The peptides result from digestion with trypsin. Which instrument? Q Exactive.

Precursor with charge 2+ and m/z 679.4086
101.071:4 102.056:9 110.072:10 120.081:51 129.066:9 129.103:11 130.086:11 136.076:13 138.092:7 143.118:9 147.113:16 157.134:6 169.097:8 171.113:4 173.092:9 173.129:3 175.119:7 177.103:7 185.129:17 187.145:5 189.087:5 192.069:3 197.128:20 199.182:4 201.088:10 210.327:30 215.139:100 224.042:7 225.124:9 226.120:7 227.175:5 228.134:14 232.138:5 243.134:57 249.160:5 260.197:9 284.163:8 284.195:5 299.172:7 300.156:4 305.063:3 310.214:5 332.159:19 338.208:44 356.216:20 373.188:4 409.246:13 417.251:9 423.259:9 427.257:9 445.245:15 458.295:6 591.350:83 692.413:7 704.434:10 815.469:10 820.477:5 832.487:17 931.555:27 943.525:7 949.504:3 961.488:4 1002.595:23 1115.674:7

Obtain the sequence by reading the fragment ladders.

In neutral form, the 2+ precursor at m/z 679.4086 has a mass of 1356.803 Da.

y series from the C-terminal end, starting value H2O + H+ (19.018):
y1 147.113: +128.095 = K
y2 260.197: +113.084 = L/I
y3 423.259: +163.062 = Y
y5 591.350: +168.091 = a mass that would fit A + P
y6 704.434: +113.084 = L/I
y7 832.487: +128.053 = Q
y8 931.555: +99.068 = V
y9 1002.595: +71.040 = A
y10 1115.674: +113.079 = L/I
From the final y ion to the full peptide (MH+): 242.14 = a mass that would fit E + L/I, or K + N

b series read N-terminus first; origin at a proton (1.007):
b2 243.134: +242.127 = a mass that would fit E + L/I, or K + N
b3 356.216: +113.082 = L/I
b4 427.257: +71.041 = A

That gives {242.127}LAVQL{168.091}YLK; these steps do not settle the rest. L stands for leucine or isoleucine, which have the same mass.

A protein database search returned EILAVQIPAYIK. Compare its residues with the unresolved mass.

242.127: EI, 242.127 by calculation
168.091: PA, 168.090 by calculation
Whole peptide: calculated 1356.802 Da, measured 1356.803.

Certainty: almost certain
Matched peaks: 147.113 (y1) | 260.197 (y2) | 423.259 (y3) | 591.350 (y5) | 704.434 (y6) | 832.487 (y7) | 931.555 (y8) | 1002.595 (y9) | 1115.674 (y10) | 243.134 (b2) | 356.216 (b3) | 427.257 (b4) | 129.103 (y1-H2O) | 130.086 (y1-NH3) | 815.469 (y7-NH3) | 225.124 (b2-H2O) | 338.208 (b3-H2O) | 409.246 (b4-H2O) | 102.056 (a1) | 215.139 (a2) | 143.118 (int(AV-CO)) | 157.134 (int(LA-CO)) | 169.097 (int(PA)) | 171.113 (int(AV)) | 185.129 (int(LA)) | 199.182 (int(IL-CO)) | 227.175 (int(IL)) | 228.134 (int(VQ)) | 284.195 (int(LAV)) | 299.172 (int(AVQ)) | 332.159 (int(PAY)) | 445.245 (int(IPAY)) | 101.071 (Imm-Q) | 136.076 (Imm-Y)